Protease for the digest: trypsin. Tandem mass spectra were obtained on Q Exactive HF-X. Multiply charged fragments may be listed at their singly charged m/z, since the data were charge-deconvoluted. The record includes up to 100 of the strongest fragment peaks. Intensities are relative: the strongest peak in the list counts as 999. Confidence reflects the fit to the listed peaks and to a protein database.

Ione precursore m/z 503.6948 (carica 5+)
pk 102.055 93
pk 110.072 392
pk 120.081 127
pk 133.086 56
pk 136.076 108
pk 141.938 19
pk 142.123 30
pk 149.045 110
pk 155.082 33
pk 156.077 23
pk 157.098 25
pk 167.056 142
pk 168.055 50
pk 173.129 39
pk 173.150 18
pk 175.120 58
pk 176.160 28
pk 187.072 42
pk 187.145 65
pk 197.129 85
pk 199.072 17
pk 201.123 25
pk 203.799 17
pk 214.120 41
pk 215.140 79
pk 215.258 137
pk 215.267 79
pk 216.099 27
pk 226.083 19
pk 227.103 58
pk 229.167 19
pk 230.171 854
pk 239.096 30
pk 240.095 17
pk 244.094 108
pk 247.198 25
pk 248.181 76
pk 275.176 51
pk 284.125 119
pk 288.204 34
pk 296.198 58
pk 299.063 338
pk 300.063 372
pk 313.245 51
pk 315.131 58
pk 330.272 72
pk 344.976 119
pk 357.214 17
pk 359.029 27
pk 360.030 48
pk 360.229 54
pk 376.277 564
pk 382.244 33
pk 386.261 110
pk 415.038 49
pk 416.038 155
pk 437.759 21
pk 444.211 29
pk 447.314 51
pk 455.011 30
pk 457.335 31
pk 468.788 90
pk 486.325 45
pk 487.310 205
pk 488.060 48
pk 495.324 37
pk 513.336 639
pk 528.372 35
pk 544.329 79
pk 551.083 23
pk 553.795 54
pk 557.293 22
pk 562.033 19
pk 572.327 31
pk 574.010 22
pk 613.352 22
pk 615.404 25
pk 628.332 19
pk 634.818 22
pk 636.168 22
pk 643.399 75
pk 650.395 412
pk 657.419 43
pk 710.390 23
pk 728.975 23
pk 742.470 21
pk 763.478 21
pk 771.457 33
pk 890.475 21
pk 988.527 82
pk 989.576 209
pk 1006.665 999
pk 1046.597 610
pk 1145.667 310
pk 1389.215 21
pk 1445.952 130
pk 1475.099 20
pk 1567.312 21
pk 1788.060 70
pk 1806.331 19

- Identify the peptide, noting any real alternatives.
  LTVNEAVK(+229.16)EGVVGPELHHK(+229.16)
How sure: secure, 99%

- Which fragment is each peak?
  102.055: Imm-E; 110.072: Imm-H; 187.145: a2; 197.129: b2-18; 215.140: b2; 230.171: cleaved tag; 284.125: int(GPE); 296.198: b3-18; 315.131: int(NEA); 376.277: y1; 382.244: y4^2; 437.759: y5-18^2; 444.211: int(TVNE); 495.324: y2-18; 513.336: y2; 528.372: int(AVK(+229.16)); 544.329: int(K(+229.16)EG); 557.293: b5; 628.332: b6; 643.399: int(VK(+229.16)EG); 650.395: y3; 657.419: int(EAVK(+229.16)); 763.478: y4; 989.576: y6; 1046.597: y7; 1145.667: y8; 1788.060: y12

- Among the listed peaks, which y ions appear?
  y1, y2, y3, y4, y6, y7, y8 and y12.

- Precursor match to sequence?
  Expected m/z 503.6947; deviation +0.2 ppm.